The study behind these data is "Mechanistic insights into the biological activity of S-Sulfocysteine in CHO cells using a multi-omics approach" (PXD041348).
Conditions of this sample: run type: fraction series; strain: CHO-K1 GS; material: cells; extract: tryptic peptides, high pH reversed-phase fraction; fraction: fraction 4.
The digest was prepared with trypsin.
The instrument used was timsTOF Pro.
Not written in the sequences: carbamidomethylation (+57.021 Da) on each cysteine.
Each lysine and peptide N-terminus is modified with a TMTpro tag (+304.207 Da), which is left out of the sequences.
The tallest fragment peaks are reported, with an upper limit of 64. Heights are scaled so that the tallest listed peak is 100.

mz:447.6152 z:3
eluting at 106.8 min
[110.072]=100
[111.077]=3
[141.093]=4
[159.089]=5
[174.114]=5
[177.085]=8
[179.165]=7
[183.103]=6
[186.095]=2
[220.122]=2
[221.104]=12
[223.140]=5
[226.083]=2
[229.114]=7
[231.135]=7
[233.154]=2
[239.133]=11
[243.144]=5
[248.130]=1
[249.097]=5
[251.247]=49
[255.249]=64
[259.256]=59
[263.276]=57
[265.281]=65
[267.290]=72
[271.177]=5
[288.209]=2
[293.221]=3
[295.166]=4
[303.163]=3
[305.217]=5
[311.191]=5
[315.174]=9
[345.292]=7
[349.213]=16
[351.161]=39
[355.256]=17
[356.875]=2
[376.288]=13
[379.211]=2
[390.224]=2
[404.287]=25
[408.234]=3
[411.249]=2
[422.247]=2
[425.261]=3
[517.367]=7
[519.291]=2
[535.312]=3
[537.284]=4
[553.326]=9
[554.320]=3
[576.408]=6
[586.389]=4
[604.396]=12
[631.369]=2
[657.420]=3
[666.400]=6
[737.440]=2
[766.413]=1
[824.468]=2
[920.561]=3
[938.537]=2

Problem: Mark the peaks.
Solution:
- 425.261: y3 +HLR
- 553.326: y4 +Q
- 666.400: y5 +L
- 737.440: y6 +A
- 824.468: y7 +S
- 404.287: b1 +V
- 517.367: b2 +L
- 604.396: b3 +S
- 271.177: y2-NH3
- 408.234: y3-NH3
- 535.312: y4-H2O
- 586.389: b3-H2O
- 657.420: b4-H2O
- 376.288: a1
- 576.408: a3
- 379.211: int. LQH
- 110.072: immonium H
- 111.077: immonium H+i

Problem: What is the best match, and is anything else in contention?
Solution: VLSALQHLR - 99%